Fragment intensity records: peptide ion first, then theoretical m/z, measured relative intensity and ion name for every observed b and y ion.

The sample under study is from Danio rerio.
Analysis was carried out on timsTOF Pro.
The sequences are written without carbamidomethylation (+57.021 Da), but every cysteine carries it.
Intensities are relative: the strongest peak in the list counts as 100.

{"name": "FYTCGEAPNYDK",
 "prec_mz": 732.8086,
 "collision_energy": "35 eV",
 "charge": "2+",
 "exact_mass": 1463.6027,
 "msms": [[1317.542,42,"y11"],[1154.478,13,"y10"],[1053.431,38,"y9"],[893.400,52,"y8"],[836.378,31,"y7"],[829.319,12,"b7"],[758.281,19,"b6"],[707.336,81,"y6"],[636.299,57,"y5"],[629.239,43,"b5"],[572.217,62,"b4"],[539.246,35,"y4"],[425.203,49,"y3"],[412.187,100,"b3"],[311.139,87,"b2"],[262.140,26,"y2"]]}

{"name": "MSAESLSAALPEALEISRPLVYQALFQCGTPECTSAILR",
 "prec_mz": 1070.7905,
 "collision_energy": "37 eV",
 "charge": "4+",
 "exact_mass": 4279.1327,
 "msms": [[1394.733,7,"b26²⁺"],[1371.682,6,"b14"],[1321.199,33,"b25²⁺"],[1264.657,29,"b24²⁺"],[1229.138,18,"b23²⁺"],[1212.606,12,"y21²⁺"],[1204.599,22,"y11"],[1165.109,6,"b22²⁺"],[1147.578,12,"y10"],[1083.577,6,"b21²⁺"],[1058.519,19,"b11"],[1058.004,21,"y18²⁺"],[1046.530,13,"y9"],[1034.043,16,"b20²⁺"],[977.501,29,"b19²⁺"],[961.466,41,"b10"],[949.477,6,"y8"],[928.975,41,"b18²⁺"],[912.443,33,"y16²⁺"],[876.924,41,"y15²⁺"],[848.382,52,"b9"],[820.435,27,"y7"],[820.382,24,"y14²⁺"],[777.345,16,"b8"],[746.848,42,"y13²⁺"],[706.308,48,"b7"],[682.818,35,"y12²⁺"],[660.404,24,"y6"],[619.276,35,"b6"],[602.803,44,"y11²⁺"],[574.292,51,"y10²⁺"],[559.356,17,"y5"],[523.769,100,"y9²⁺"],[506.192,12,"b5"],[472.324,11,"y4"],[419.159,26,"b4"],[410.721,26,"y7²⁺"],[401.287,15,"y3"],[290.117,18,"b3"],[288.203,51,"y2"]]}

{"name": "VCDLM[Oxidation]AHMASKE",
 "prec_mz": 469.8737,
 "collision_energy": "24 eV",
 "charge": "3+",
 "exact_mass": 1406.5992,
 "msms": [[920.396,15,"y8"],[773.361,61,"y7"],[702.324,62,"y6"],[654.773,100,"y11²⁺"],[574.757,95,"y10²⁺"],[565.265,56,"y5"],[517.244,82,"y9²⁺"],[488.217,41,"b4"],[460.702,59,"y8²⁺"],[434.225,95,"y4"],[422.178,42,"b7²⁺"],[375.133,36,"b3"],[363.187,97,"y3"],[276.155,65,"y2"],[260.106,38,"b2"]]}

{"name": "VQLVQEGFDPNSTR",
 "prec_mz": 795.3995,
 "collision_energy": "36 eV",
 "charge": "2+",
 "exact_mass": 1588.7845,
 "msms": [[1362.665,7,"y12"],[1249.581,8,"y11"],[1150.512,55,"y10"],[1022.454,24,"y9"],[1016.505,25,"b9"],[893.411,26,"y8"],[836.390,15,"y7"],[754.409,15,"b7"],[697.388,16,"b6"],[689.321,88,"y6"],[574.294,100,"y5"],[568.345,45,"b5"],[477.242,22,"y4"],[440.287,94,"b4"],[363.199,23,"y3"],[341.218,72,"b3"],[276.167,7,"y2"],[228.134,46,"b2"]]}

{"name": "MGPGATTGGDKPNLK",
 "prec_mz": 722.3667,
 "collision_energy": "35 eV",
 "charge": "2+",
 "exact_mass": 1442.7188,
 "msms": [[1312.686,13,"y14"],[1184.536,14,"b13"],[1158.611,13,"y12"],[1101.590,23,"y11"],[1030.553,32,"y10"],[973.441,26,"b11"],[929.505,15,"y9"],[845.346,36,"b10"],[828.457,48,"y8"],[771.436,24,"y7"],[730.319,19,"b9"],[714.414,14,"y6"],[616.276,24,"b7"],[599.388,38,"y5"],[515.228,27,"b6"],[471.293,100,"y4"],[414.181,56,"b5"],[374.240,13,"y3"],[343.143,31,"b4"],[286.122,56,"b3"],[260.197,19,"y2"]]}

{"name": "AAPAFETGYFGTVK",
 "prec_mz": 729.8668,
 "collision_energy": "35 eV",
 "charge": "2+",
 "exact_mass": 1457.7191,
 "msms": [[1219.599,20,"y11"],[1148.562,20,"y10"],[1001.494,29,"y9"],[908.415,22,"b9"],[872.451,77,"y8"],[771.404,55,"y7"],[745.352,26,"b8"],[714.382,19,"y6"],[688.330,25,"b7"],[551.319,64,"y5"],[458.240,60,"b5"],[404.250,100,"y4"],[347.229,25,"y3"],[311.171,58,"b4"],[246.181,18,"y2"],[240.134,41,"b3"]]}